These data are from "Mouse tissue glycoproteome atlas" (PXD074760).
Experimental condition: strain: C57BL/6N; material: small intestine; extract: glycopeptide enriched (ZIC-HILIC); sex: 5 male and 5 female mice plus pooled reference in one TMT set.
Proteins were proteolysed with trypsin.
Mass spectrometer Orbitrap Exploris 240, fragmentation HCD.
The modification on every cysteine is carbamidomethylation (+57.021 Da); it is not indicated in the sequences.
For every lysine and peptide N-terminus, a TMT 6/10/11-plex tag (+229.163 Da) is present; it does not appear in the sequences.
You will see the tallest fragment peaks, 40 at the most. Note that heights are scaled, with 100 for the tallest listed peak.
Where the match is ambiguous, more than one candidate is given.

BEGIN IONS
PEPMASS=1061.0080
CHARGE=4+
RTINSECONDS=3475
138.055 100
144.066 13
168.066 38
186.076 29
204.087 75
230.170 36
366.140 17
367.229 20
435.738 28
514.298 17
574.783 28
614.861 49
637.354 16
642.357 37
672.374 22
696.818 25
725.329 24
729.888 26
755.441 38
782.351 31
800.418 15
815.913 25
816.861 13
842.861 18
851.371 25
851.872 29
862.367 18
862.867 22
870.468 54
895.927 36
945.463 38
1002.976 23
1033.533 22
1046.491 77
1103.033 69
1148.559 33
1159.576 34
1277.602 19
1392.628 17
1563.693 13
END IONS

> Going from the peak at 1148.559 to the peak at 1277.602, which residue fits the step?
The interval measures 129.043 and matches glutamate (E), residue mass 129.043.

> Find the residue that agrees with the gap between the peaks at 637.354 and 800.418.
It works out to 163.064, which fits tyrosine (Y) (residue mass 163.063).

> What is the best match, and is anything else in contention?
HFQIDYDEDGNCSLIISDVCGDDDAKYTCK (0.99)

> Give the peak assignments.
- 1046.49: y14++
- 1103.03: y15++
- 870.47: b5
- 614.86: y6++
- 945.46: y12++
- 755.44: b4
- 642.36: b3
- 895.93: y11++
- 230.17: tag ion
- 1159.58: y16++
- 1148.56: b7
- 782.35: b11++
- 574.78: b7++
- 435.74: b5++
- 729.89: y8++
- 696.82: b9++
- 815.91: y10++
- 725.33: b10++
- 1002.98: y13++
- 1033.53: b6
- 672.37: y7++
- 862.87: b12++ iso1
- 367.23: b1
- 1277.60: b8
- 862.37: b12++
- 1392.63: b9
- 514.30: b2
- 637.35: y3
- 800.42: y4
- 1563.69: b11

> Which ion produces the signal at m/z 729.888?
The identity of the m/z 729.888 peak is y8++: the last 8 residues (DDAKYTCK), charge 2+.

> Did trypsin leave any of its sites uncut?
1, on the C-terminal side of K26.